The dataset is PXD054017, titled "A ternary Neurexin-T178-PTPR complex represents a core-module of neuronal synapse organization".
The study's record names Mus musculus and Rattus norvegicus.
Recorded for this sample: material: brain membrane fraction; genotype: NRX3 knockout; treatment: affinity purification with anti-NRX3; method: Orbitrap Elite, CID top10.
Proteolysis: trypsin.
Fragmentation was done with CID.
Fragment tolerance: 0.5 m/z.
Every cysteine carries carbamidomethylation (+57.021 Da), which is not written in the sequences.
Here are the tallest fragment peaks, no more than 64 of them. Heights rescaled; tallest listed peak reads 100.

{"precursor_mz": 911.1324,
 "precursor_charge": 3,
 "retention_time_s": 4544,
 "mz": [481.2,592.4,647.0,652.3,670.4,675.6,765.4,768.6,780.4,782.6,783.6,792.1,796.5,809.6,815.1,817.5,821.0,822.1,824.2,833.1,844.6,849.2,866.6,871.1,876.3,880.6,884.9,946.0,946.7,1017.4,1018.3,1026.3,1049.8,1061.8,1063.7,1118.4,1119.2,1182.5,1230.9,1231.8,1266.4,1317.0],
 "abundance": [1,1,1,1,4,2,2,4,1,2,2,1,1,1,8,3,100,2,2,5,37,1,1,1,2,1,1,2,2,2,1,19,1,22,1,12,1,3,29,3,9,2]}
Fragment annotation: {"670.4": "y5+", "817.5": "y6+", "675.6": "y11++", "768.6": "y12++", "833.1": "y13++", "946.0": "y15++", "1026.3": "y16++", "1061.8": "y17++", "1118.4": "y18++", "1182.5": "y19++", "1230.9": "y20++", "821.0": "y20+++", "1266.4": "y21++", "844.6": "y21+++"}
Ranking:
- VTAPQLACLLEWGQTFVFHVVCR (99%)
Modified residues: only the fixed ones; Theoretical neutral mass: 2730.3774 Da; Share of listed intensity explained: 84%; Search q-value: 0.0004; Observed mass: 2730.375 Da; Order not fixed by the main ion series: V1-T2, G13-V17, H19-R23